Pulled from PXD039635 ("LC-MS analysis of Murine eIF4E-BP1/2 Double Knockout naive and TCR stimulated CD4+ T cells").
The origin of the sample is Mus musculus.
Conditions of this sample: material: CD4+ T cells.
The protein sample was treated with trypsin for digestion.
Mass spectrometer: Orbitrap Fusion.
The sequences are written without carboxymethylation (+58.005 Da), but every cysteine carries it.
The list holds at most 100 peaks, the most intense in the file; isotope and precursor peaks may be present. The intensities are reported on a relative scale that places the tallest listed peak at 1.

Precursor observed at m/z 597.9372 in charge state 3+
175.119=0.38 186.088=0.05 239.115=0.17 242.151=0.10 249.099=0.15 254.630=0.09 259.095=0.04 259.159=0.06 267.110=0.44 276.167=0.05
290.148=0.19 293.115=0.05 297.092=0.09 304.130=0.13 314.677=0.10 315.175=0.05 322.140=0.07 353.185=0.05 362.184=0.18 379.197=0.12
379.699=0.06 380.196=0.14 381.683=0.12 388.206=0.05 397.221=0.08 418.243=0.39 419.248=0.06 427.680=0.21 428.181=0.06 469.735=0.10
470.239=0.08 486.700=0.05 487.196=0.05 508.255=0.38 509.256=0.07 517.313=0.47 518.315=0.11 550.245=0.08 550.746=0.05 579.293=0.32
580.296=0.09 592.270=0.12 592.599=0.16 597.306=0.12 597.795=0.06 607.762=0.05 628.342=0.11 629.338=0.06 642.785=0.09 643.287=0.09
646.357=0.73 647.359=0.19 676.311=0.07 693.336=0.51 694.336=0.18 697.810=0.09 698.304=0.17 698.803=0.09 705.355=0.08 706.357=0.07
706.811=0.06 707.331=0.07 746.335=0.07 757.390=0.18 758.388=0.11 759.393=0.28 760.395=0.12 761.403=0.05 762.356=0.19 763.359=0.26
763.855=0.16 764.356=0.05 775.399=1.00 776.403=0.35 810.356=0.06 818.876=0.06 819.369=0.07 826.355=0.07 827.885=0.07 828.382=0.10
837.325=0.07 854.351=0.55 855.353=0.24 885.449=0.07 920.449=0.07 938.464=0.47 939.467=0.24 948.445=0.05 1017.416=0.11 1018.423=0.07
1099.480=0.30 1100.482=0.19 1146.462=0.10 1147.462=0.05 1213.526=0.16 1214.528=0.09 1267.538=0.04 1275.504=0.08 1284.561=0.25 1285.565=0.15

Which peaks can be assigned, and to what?
y1+ +R (175.119) | y2+ +D (290.148) | y3+ +K (418.243) | y4+ +V (517.313) | y4++ (259.159) | y5+ +E (646.357) | y6+ +E (775.399) | y6++ (388.206) | y7+ +Y (938.464) | y7++ (469.735) | y8+ +C (1099.480) | y8++ (550.245) | y9+ +N (1213.526) | y10+ +A (1284.561) | y10++ (642.785) | y11++ +Q (706.811) | y12++ +L (763.359) | y13++ +E (827.885) | b2+ +HE (267.110) | b3+ +L (380.196) | b4+ +Q (508.255) | b4++ (254.630) | b5+ +A (579.293) | b6+ +N (693.336) | b7+ +C (854.351) | b7++ (427.680) | b8+ +Y (1017.416) | b9+ +E (1146.462) | b10+ +E (1275.504) | y5-H2O+ (628.342) | y5-H2O++ (314.677) | y6-H2O+ (757.390) | y6-H2O++ (379.197) | y7-H2O+ (920.449) | y10-NH3+ (1267.538) | y11-H2O++ (697.810) | y11-NH3++ (698.304) | y13-H2O++ (818.876) | y13-NH3++ (819.369) | b2-H2O+ (249.099) | b3-H2O+ (362.184) | b6-NH3+ (676.311) | b7-NH3+ (837.325) | a2+ (239.115) | a7+ (826.355) | p-NH3+++ (592.270) | internal AN (186.088) | internal LQ (242.151) | internal EE (259.095) | internal YE (293.115) | y5-H2O++ isotope (315.175) | y6-H2O++ isotope (379.699) | y3+ isotope (419.248) | b7++ isotope (428.181) | y7++ isotope (470.239) | b4+ isotope (509.256) | y4+ isotope (518.315) | y8++ isotope (550.746) | b5+ isotope (580.296) | y10++ isotope (643.287) | y5+ isotope (647.359) | b6+ isotope (694.336) | y11-NH3++ isotope (698.803) | y6-H2O+ isotope (758.388) | y12++ isotope (763.855) | y12++ 2nd isotope (764.356) | y6+ isotope (776.403) | y13++ isotope (828.382) | b7+ isotope (855.353) | y7+ isotope (939.467) | b8+ isotope (1018.423) | y8+ isotope (1100.482) | b9+ isotope (1147.462) | y9+ isotope (1214.528) | y10+ isotope (1285.565)

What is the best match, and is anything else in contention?
  HELQANCYEEVKDR	very strong